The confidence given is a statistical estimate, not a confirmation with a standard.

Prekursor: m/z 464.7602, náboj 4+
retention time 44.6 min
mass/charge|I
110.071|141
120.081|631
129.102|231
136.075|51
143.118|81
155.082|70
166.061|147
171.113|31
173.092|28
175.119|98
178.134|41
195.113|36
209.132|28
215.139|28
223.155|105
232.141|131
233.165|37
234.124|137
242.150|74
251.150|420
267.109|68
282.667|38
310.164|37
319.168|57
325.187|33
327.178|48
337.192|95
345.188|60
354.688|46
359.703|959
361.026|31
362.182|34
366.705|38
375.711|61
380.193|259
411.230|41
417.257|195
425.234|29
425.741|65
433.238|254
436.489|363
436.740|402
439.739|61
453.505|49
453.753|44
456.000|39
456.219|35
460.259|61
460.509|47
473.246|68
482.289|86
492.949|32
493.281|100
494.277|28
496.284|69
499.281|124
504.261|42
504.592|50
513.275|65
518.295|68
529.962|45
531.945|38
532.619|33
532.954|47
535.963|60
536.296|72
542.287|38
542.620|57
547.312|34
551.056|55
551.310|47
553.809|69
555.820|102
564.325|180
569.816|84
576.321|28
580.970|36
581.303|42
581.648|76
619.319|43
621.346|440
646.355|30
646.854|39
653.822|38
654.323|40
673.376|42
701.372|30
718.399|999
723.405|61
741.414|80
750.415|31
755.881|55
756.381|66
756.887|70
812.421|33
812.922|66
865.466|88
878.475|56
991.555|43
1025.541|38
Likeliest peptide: LHELKEAGLFPGFK[Carbamidomethyl]GR
Est. probability: 0.90
Also possible: none
Modifications: carbamidomethylation on K14
Mass error: +0.7 ppm
Backbone bonds with an ion: 14 of 15
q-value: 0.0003
Neutral mass: 1855.012 Da
Order taken from the database: K5-E6
Peak annotations: 110.07 (Imm-H), 120.08 (Imm-F), 143.12 (internal GL-CO), 155.08 (internal PG), 171.11 (internal GL), 175.12 (y1), 209.13 (y3++), 223.16 (a2), 232.14 (y2), 242.15 (internal AGL), 251.15 (b2), 267.11 (internal HE), 282.67 (y4++), 359.70 (y6++), 362.18 (b3-H2O), 366.71 (b6-H2O++), 375.71 (b6++), 380.19 (b3), 411.23 (b7++), 417.26 (y3), 433.24 (y7++), 436.49 (y15++++), 436.74 (y15++++ M+1), 439.74 (b8++), 460.26 (parent-H2O++++), 460.51 (parent-H2O++++ M+1), 492.95 (y13+++), 493.28 (b4), 496.28 (b9++), 518.30 (y9++), 535.96 (y14+++), 536.30 (y14+++ M+1), 553.81 (y10++), 564.33 (y4), 569.82 (b10++), 581.65 (y15+++), 621.35 (y5), 646.85 (b12++), 673.38 (y12-H2O++), 701.37 (y6-NH3), 718.40 (y6), 750.42 (b6), 865.47 (y7), 878.48 (b8), 991.56 (b9)

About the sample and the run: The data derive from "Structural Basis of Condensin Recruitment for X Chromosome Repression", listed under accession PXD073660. The sample was prepared from Caenorhabditis elegans. Sample details: treatment: BS3 cross-linking; dose: 0.5 mM BS3; extract: in-gel trypsin digest of cross-linked bands. The protease here was trypsin. What were the spectra measured on? Orbitrap Ascend.